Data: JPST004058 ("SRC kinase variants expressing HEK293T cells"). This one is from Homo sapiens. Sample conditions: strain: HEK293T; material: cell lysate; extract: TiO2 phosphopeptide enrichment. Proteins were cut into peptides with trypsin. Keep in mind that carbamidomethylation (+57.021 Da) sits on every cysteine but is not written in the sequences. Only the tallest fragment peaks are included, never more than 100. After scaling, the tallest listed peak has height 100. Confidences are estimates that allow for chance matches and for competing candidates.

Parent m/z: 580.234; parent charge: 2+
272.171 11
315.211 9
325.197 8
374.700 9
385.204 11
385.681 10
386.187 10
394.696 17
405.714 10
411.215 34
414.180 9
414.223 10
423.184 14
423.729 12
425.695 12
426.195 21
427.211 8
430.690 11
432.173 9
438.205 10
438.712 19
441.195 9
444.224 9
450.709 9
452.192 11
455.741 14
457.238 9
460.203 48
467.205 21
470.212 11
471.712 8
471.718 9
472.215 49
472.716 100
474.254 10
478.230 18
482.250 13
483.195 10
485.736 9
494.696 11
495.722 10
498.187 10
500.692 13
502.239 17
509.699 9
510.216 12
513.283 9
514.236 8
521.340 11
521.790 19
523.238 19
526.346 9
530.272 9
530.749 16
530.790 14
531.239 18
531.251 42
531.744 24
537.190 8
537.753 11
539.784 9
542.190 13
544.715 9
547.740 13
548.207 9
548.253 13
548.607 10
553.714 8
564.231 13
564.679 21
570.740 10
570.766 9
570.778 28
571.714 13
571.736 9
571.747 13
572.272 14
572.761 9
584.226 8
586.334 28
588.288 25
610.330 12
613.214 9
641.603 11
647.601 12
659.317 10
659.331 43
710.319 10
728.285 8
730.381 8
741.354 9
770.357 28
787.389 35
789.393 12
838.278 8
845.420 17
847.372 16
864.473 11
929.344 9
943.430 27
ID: Y(ph)EQAEHFR
Conf.: 90%
Modifications: phosphorylation on Y1 | Elemental formula: C48H67N14O18P | Theoretical neutral mass: 1158.4495 Da | Cleavages seen: 4 of 7 | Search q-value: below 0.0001 | From protein: Nephrocystin-3 (NPHP3, Q7Z494) | Location: 1043-1050 | Precursor neutral mass: 1158.453 Da | Stretches of unproven order: Y1-E2, E5-H6, F7-R8
Labelled peaks: 385.68 y_6-NH3^2; 531.24 parent-H3PO4^2; 571.71 parent-NH3^2; 588.29 y_4; 659.33 y_5; 770.36 y_6-NH3; 787.39 y_6; 838.28 b_6